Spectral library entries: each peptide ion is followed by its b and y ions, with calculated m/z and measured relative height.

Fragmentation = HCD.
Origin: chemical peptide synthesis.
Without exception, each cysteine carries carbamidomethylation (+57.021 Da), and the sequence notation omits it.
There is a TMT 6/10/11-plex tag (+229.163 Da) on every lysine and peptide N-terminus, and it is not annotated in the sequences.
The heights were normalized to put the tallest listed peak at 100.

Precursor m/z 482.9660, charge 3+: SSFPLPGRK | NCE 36
266.69(1) [y2++]
317.20(6) [b1]
343.73(12) [y4++]
376.28(15) [y1]
404.23(17) [b2]
448.80(15) [y6++]
522.33(7) [y7++]
536.31(7) [b8++]
551.30(100) [b3]
565.85(10) [y8++]
589.40(1) [y3]
648.36(6) [b4]
686.45(11) [y4]
761.44(20) [b5]
799.54(2) [y5]
896.59(10) [y6]
915.51(2) [b7]

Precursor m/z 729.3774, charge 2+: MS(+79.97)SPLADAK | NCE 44
361.21(45) [b1]
376.28(56) [y1]
447.31(100) [y2]
562.34(18) [y3]
633.38(17) [y4]
746.46(5) [y5]
843.51(17) [y6]
930.55(4) [y7]

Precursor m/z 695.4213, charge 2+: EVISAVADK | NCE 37
359.21(87) [b1]
376.28(100) [y1]
458.28(81) [b2]
491.30(23) [y2]
562.34(39) [y3]
571.37(47) [b3]
658.40(38) [b4]
661.41(22) [y4]
729.43(45) [b5]
732.45(17) [y5]
819.48(45) [y6]
828.50(33) [b6]
899.54(12) [b7]
932.56(26) [y7]
1014.57(26) [b8]
1031.63(17) [y8]

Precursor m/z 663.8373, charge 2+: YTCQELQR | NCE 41
175.12(100) [y1]
303.18(14) [y2]
393.23(41) [b1]
416.26(41) [y3]
494.28(37) [b2]
545.30(11) [y4]
654.31(40) [b3]
673.36(10) [y5]
782.37(44) [b4]
833.39(15) [y6]
911.41(69) [b5]
934.44(31) [y7]
1024.50(12) [b6]

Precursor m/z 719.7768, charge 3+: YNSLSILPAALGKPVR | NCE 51
175.12(28) [y1]
186.12(2) [y3++]
274.19(2) [y2]
371.24(19) [y3]
393.23(35) [b1]
507.28(53) [b2]
569.37(3) [y9++]
594.31(100) [b3]
707.39(51) [b4]
728.50(2) [y4]
785.52(7) [y5]
794.42(65) [b5]
898.60(4) [y6]
907.51(6) [b6]
969.64(6) [y7]
1020.59(3) [b7]
1040.68(5) [y8]
1137.73(21) [y9]
1250.81(3) [y10]
1450.93(1) [y12]

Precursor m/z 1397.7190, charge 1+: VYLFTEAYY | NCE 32
329.24(49) [b1]
345.14(2) [y2]
492.30(86) [b2]
605.39(100) [b3]
752.45(74) [b4]
853.50(46) [b5]
982.54(99) [b6]
1053.58(81) [b7]
1216.65(25) [b8]